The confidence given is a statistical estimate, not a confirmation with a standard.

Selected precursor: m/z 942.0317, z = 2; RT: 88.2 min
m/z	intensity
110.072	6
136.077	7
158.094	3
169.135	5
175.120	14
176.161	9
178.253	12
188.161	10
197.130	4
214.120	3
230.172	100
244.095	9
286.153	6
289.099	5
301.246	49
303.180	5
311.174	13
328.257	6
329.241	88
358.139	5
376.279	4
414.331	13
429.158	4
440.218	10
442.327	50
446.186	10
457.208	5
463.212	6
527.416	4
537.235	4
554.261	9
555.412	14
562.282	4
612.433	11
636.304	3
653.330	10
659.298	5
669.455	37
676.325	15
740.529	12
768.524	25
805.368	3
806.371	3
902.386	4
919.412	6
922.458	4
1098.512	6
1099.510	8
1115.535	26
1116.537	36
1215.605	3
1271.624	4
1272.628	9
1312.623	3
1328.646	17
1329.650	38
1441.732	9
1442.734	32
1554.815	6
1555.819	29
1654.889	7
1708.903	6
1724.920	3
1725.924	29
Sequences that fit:
* (tmt)-VIIGGVPVNENVC(cam)QR - 99%
Modifications: a TMT 6/10/11-plex tag on the N-terminus and carbamidomethylation on C13
Theoretical neutral mass: 1882.0298 Da
Precursor error: +10.1 ppm
Matched intensity: 71%
Bonds covered: 13 of 14
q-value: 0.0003
Residues whose order the peaks leave open: P7-V8
Peak labels:
  158.094 y1-NH3
  169.135 int VP-CO
  175.120 y1
  197.130 int VP
  214.120 int VN
  230.172 tag ion
  244.095 int NE
  286.153 y2-NH3
  289.099 int C(cam)Q
  301.246 a1
  303.180 y2
  311.174 int PVN
  329.241 b1
  358.139 int NEN
  414.331 a2
  440.218 int PVNE
  442.327 b2
  446.186 y3-NH3
  457.208 int VNEN
  463.212 y3
  527.416 a3
  554.261 int PVNEN
  555.412 b3
  562.282 y4
  612.433 b4
  653.330 int PVNENV
  659.298 y5-NH3
  669.455 b5
  676.325 y5
  740.529 a6
  768.524 b6
  805.368 y6
  806.371 y6 isotope
  902.386 y7-NH3
  919.412 y7
  1098.512 y9-NH3
  1099.510 y9-NH3 isotope
  1115.535 y9
  1271.624 y11
  1328.646 y12
  1441.732 y13
  1554.815 y14

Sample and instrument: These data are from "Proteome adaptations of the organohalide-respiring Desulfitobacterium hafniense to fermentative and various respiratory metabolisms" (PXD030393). Source species: Desulfitobacterium hafniense DCB-2. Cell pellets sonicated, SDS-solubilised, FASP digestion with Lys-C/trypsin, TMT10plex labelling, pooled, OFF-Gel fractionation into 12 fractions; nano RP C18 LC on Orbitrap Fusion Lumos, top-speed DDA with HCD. The sample: strain: DCB-2; material: cells; extract: OFF-Gel peptide fraction; fraction: 05. The peptides come from proteins digested with trypsin. Precursors were fragmented using HCD; instrument: Orbitrap Fusion Lumos.